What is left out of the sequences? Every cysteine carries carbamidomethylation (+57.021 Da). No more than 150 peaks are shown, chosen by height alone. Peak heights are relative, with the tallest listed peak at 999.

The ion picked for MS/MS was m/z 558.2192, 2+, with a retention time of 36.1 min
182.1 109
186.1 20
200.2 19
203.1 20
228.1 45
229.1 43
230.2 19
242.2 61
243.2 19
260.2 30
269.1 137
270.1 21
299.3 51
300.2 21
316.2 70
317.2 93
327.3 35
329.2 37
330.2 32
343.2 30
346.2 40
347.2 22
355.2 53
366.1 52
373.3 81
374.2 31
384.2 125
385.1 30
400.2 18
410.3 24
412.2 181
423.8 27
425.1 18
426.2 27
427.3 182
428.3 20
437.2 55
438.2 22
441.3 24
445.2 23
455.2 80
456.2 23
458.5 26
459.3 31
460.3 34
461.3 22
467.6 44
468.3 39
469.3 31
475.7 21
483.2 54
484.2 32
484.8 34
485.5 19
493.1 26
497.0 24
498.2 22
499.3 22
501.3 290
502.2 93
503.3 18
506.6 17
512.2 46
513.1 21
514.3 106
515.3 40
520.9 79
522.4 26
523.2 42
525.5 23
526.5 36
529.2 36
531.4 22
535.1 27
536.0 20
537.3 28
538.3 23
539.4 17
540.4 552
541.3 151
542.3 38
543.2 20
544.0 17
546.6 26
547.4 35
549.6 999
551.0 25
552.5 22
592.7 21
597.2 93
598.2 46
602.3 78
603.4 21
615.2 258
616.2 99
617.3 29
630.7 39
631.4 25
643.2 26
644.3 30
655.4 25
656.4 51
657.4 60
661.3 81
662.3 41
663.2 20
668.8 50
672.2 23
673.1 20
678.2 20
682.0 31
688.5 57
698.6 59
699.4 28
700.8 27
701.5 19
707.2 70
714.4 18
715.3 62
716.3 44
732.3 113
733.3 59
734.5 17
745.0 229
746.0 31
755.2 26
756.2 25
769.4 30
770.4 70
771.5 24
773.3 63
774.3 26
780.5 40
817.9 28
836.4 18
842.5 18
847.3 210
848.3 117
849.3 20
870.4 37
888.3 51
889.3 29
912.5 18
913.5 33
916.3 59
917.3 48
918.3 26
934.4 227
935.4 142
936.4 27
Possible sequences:
1. NLDGTCADSY, probability 99%
Precursor mass error: +0.1 ppm
Share of listed intensity explained: 44%
Protein match: Retinol-binding protein 4 (RBP4, P02753)
Protein positions: 142-151
Organism: Homo sapiens
Neutral mass: 1114.424 Da
Residues the ladder does not order: N1-L2, G4-T5
Marked peaks: 549.6 p-H2O++, 501.3 b5+, 615.2 y5+, 934.4 b9+, 847.3 b8+, 935.4 b9+ iso1, 269.1 y2+, 384.2 y3+, 848.3 b8+ iso1, 732.3 b7+, 182.1 y1+, 616.2 y5+ iso1, 502.2 b5+ iso1, 597.2 y5-H2O+, 661.3 b6+, 455.2 y4+, 773.3 y7+, 715.3 b7-NH3+, 733.3 b7+ iso1, 916.3 b9-H2O+, 437.2 y4-H2O+, 483.2 b5-H2O+, 888.3 y8+, 598.2 y5-H2O+ iso1, 228.1 b2+, 662.3 b6+ iso1, 870.4 y8-H2O+, 343.2 b3+, 385.1 y3+ iso1, 644.3 b6-NH3+, 889.3 y8+ iso1, 774.3 y7+ iso1, 456.2 y4+ iso1, 438.2 y4-H2O+ iso1

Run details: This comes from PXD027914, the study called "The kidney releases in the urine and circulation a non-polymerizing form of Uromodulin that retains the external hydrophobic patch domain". Sample from Homo sapiens. Conditions of this sample: method: Orbitrap Fusion Lumos, chymotrypsin digest, CID. Protein digestion was performed with chymotrypsin. The technique used to fragment the peptides was CID. Low-resolution MS/MS; allow 0.5 m/z on fragment masses.